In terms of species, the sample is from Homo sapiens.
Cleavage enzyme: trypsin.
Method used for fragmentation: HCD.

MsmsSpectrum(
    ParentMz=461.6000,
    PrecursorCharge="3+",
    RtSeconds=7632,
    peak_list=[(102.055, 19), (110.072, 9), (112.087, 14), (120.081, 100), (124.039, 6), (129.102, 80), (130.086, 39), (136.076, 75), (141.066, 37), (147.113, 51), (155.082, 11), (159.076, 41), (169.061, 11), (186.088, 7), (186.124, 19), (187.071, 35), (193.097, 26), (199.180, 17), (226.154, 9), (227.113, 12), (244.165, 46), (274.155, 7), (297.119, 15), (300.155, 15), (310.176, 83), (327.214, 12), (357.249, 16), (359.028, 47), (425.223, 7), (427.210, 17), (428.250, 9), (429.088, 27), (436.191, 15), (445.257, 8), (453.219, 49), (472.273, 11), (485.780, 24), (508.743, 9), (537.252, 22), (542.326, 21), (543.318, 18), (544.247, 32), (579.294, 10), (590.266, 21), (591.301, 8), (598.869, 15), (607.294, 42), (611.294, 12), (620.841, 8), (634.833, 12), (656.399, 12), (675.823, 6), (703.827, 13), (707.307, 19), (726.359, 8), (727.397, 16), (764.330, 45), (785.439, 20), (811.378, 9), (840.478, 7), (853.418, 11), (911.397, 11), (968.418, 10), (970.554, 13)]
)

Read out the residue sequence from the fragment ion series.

Taking the precursor at m/z 461.6000 with its charge of 3+, we get a neutral mass of 1381.778 Da.

y-ion ladder, read starting at the C-terminus, from H2O plus a proton (19.018):
y1 147.113: +128.095 = K
y2 244.165: +97.052 = P
y3 357.249: +113.084 = L/I
y4 472.273: +115.024 = D
y5 543.318: +71.045 = A
y6 656.399: +113.081 = L/I
y7 785.439: +129.040 = E
y9 970.554: +185.115 = a gap consistent with G + K
Delta mass, final y ion to intact peptide (MH+): 412.23 = a stretch that the mass alone does not identify

Reading from the N-terminal end, the b series starts at a proton (1.007):
b 187.071: +186.064 = a gap consistent with W, or A + D, or E + G
b 300.155: +113.084 = L/I
b 727.397: +427.242 = a stretch that the mass alone does not identify
b 840.478: +113.081 = L/I

Across the two ladders, b 300.155 to the complement of y 970.554: 113.08 = L/I

So far the sequence reads [gap 186.064]LL[gap 185.115]ELADLPK, with masses in place of the unread parts. Mass does not tell L from I, so L stands for either.

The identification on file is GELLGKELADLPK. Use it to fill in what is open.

186.064 = GE (calculated 186.064)
185.115 = GK (calculated 185.116)
The peptide's calculated mass is 1381.782 Da.

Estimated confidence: 99%
Peak labels: y1 +K 147.113; y2 +P 244.165; y3 +L 357.249; y4 +D 472.273; y5 +A 543.318; y6 +L 656.399; y7 +E 785.439; y9 +GK 970.554; y9++ 485.780; y10++ +L 542.326; y11++ +L 598.869; b2 +GE 187.071; b3 +L 300.155; b7 727.397; b8 +L 840.478; y1-H2O 129.102; y1-NH3 130.086; y2-H2O 226.154; b2-H2O 169.061; a2 159.076; int(LGKE) 428.250; immonium E 102.055